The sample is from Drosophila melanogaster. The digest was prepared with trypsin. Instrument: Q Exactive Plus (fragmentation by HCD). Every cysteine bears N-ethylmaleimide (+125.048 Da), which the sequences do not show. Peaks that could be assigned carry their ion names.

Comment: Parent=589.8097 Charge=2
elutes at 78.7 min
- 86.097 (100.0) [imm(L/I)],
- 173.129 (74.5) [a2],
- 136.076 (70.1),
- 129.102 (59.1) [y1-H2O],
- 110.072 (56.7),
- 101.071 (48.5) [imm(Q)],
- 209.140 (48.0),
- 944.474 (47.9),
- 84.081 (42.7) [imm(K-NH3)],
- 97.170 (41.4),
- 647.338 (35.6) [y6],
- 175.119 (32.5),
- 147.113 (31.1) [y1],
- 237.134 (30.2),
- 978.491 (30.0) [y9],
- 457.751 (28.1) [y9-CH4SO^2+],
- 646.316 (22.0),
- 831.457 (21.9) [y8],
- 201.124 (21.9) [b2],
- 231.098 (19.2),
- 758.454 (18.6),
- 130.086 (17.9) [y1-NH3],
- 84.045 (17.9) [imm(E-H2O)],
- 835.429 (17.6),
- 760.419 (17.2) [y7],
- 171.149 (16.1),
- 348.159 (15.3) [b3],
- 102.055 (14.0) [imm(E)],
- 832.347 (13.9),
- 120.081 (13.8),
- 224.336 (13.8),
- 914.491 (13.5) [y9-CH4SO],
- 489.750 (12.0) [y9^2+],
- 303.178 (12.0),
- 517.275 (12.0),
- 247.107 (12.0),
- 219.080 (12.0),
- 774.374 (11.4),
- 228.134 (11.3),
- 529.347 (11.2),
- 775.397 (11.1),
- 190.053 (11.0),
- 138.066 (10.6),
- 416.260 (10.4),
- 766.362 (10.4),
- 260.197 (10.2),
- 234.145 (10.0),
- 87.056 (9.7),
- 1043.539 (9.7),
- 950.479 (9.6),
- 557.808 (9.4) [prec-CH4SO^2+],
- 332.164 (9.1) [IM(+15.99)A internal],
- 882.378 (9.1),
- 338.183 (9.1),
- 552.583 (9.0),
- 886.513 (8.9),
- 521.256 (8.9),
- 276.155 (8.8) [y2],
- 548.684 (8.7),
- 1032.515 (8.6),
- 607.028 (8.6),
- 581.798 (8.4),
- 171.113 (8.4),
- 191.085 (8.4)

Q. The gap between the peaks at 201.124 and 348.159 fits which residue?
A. Here the gap is 147.035, a match for methionine (M) with oxidation with its residue mass of 147.035.

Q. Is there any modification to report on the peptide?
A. Yes, it is modified: oxidation on M3.

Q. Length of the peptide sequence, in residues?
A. It contains 11 residues.

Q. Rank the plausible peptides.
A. SIM(+15.99)ALSQGVEK, probability 0.99
Likely also present: EYQTQLIQR (2+, m/z 589.81): y1 175.119, y2 303.178, y3 416.260, y4 529.347, y6 758.454, y7 886.513